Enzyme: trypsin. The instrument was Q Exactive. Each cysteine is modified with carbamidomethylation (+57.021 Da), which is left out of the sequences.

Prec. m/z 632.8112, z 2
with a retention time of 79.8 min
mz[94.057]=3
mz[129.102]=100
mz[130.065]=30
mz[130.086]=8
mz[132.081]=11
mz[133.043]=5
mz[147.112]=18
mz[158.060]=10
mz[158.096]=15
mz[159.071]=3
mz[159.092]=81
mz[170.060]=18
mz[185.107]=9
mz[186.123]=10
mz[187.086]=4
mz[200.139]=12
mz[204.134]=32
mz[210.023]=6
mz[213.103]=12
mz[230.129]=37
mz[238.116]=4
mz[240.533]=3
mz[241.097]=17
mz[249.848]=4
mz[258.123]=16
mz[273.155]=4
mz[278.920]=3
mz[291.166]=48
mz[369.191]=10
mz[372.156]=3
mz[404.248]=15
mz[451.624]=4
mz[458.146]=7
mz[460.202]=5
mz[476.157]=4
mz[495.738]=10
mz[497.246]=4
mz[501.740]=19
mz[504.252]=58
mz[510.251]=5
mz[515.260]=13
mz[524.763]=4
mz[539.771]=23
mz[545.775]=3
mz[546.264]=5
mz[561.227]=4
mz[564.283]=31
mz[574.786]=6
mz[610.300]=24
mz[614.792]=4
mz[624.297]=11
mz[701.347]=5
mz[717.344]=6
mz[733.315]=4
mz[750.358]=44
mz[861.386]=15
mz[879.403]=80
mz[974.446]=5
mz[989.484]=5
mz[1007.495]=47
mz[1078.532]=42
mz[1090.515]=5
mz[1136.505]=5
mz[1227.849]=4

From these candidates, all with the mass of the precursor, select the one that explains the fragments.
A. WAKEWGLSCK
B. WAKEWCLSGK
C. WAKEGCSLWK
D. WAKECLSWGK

B: WAKEWCLSGK. b and y ions matched in the spectrum: 11 for A, 14 for B, 9 for C and 10 for D.

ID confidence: 0.99
Peak assignments: 129.102 is y(1)-H2O, 130.086 is y(1)-NH3, 133.043 is immonium C(cam), 147.112 is y(1), 159.092 is immonium W, 186.123 is y(2)-H2O, 200.139 is internal AK, 204.134 is y(2), 230.129 is a(2), 258.123 is b(2), 273.155 is y(3)-H2O, 291.166 is y(3), 369.191 is b(3)-NH3, 404.248 is y(4), 458.146 is internal EWC-H2O, 460.202 is internal WCL, 476.157 is internal EWC, 495.738 is y(8)-NH3^2, 497.246 is b(4)-H2O, 504.252 is y(8)^2, 515.260 is b(4), 539.771 is y(9)^2, 546.264 is y(5)-H2O, 564.283 is y(5), 624.297 is parent-NH3^2, 750.358 is y(6), 879.403 is y(7), 974.446 is b(7), 989.484 is y(8)-H2O, 1007.495 is y(8), 1078.532 is y(9)